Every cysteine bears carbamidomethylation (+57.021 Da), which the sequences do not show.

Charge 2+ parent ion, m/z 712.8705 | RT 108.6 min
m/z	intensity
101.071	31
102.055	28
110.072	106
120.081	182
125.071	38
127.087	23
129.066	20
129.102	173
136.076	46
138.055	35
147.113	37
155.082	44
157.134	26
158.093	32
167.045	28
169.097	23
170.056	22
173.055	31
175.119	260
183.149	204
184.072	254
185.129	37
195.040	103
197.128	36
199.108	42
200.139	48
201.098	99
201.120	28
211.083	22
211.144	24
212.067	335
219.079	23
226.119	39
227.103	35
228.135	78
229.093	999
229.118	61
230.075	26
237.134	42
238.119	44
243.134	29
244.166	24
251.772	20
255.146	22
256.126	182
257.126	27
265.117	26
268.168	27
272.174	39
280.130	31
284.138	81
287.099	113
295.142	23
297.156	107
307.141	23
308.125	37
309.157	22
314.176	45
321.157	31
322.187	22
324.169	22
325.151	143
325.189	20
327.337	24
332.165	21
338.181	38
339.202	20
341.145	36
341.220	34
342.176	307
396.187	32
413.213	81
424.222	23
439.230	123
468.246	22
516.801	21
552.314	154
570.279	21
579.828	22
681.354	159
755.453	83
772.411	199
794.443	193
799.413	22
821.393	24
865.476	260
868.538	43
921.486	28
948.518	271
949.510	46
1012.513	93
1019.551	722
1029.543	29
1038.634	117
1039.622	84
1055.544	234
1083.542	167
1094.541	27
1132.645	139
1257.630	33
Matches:
* NNIAM(ox)ALELTYR 99%
Theoretical neutral mass: 1423.7130 Da; Cleavages seen: 10 of 11; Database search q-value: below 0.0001; Protein match: ATP synthase subunit b (ATP5PB, A0ABI7Z181); Residues: 202-213; Species: Felis catus; Neutral mass: 1423.726 Da; Order taken from the database: none
Fragment ions: immonium E (102.06), immonium Y (136.08), IA-CO internal (157.13), y1-NH3 (158.09), y1 (175.12), IA internal (185.13), NI-CO internal (200.14), a2 (201.10), b2-H2O (211.08), b2-NH3 (212.07), AM(ox) internal (219.08), NI internal (228.14), b2 (229.09), LE internal (243.13), TY internal (265.12), y2-NH3 (321.16), b3-H2O (324.17), b3-NH3 (325.15), IAM(ox) internal (332.17), y2 (338.18), b3 (342.18), b4-NH3 (396.19), b4 (413.21), y3 (439.23), y4 (552.31), y5 (681.35), y6 (794.44), y7 (865.48), y8-CH4SO (948.52), y8 (1012.51), y9-CH4SO (1019.55), y9 (1083.54)

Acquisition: Derived from Felis catus. Recorded for this sample: material: brain tissue; health: healthy. Proteins were cut into peptides with trypsin. Instrument: Q Exactive HF (fragmentation by HCD).